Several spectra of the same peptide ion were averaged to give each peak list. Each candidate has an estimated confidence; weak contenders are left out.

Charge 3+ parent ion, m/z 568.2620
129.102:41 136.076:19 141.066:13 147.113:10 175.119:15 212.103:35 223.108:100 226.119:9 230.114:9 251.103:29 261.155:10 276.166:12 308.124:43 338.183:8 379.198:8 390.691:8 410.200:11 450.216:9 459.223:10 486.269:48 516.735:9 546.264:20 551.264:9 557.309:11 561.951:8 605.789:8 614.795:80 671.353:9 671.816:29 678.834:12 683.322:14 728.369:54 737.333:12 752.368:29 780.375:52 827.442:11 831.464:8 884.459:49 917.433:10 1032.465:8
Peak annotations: y1 175.119 | y7 683.322 | y8 780.375 | y8++ 390.691 | y9 917.433 | y9++ 459.223 | y10 1032.465 | y10++ 516.735 | y14++ 737.333 | b3 230.114 | y9-H2O++ 450.216 | b2-H2O 141.066 | b3-H2O 212.103 | PVDHP internal 546.264
Interpretation: GTAMNPVDHPH(+14.02)GGGEGR
Confidence: secure, 99%
Alternative assignments: -
Formula: C69H107N25O24S
Calculated mass: 1701.7642 Da
Species: Escherichia coli
Residues the ladder does not order: G1-A3, M4-V7, H11-G16

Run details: The sample was taken from Escherichia coli. Fragmentation mode: HCD.